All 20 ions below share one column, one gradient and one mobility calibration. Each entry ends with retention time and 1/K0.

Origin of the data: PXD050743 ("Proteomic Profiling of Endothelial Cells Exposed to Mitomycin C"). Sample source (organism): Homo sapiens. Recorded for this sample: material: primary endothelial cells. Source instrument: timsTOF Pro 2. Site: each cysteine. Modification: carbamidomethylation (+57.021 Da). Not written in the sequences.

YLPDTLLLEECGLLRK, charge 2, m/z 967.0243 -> 1/K0 1.225, RT 52.9 min
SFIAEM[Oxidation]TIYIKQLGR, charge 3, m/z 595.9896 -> 1/K0 0.861, RT 56.6 min
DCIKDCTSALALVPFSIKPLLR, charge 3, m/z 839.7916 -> 1/K0 1.105, RT 59.5 min
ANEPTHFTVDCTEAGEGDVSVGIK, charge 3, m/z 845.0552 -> 1/K0 1.054, RT 30.0 min
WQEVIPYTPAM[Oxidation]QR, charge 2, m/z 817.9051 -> 1/K0 1.040, RT 34.0 min
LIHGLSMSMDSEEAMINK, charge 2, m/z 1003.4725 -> 1/K0 1.172, RT 36.9 min
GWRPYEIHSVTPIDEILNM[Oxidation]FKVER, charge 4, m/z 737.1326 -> 1/K0 0.978, RT 49.8 min
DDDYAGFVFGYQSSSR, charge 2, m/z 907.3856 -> 1/K0 1.095, RT 44.3 min
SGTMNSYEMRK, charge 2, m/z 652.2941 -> 1/K0 0.953, RT 8.8 min
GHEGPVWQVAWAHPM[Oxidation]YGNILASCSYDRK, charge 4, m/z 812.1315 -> 1/K0 1.022, RT 44.8 min
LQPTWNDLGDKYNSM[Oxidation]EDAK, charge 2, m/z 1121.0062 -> 1/K0 1.187, RT 25.8 min
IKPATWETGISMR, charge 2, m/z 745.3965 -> 1/K0 1.015, RT 27.3 min
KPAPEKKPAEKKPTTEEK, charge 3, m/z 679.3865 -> 1/K0 0.866, RT 5.2 min
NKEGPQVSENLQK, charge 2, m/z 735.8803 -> 1/K0 0.969, RT 9.4 min
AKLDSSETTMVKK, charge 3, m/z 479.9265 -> 1/K0 0.800, RT 8.7 min
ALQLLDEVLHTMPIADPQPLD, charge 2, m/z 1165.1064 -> 1/K0 1.268, RT 62.9 min
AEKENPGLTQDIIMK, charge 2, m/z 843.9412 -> 1/K0 1.071, RT 25.6 min
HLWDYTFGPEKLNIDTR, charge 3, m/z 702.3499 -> 1/K0 0.901, RT 45.2 min
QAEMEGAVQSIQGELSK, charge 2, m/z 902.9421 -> 1/K0 1.081, RT 37.0 min
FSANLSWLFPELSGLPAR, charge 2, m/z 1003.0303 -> 1/K0 1.174, RT 62.9 min